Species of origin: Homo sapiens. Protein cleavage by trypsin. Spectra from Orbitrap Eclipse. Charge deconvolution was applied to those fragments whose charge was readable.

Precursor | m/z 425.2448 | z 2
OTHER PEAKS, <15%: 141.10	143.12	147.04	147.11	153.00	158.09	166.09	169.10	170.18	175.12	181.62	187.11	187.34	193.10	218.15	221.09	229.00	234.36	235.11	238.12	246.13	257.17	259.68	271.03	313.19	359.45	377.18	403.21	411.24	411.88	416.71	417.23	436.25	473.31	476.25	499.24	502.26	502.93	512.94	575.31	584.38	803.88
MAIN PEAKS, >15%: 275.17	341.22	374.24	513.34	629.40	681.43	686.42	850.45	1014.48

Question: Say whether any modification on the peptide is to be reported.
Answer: Yes. Modification(s): formylation on K3.

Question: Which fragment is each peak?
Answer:
mz,ion
147.11,y(1)
218.15,y(2)
275.17,y(3)
374.24,y(4)
473.31,y(5)
629.40,y(6)
686.42,y(7)
221.09,b(2)
377.18,b(3)
476.25,b(4)
575.31,b(5)
193.10,a(2)
313.19,int(GK[Formyl]V)

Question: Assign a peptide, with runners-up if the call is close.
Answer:
#1 YGK[Formyl]VVGAK, probable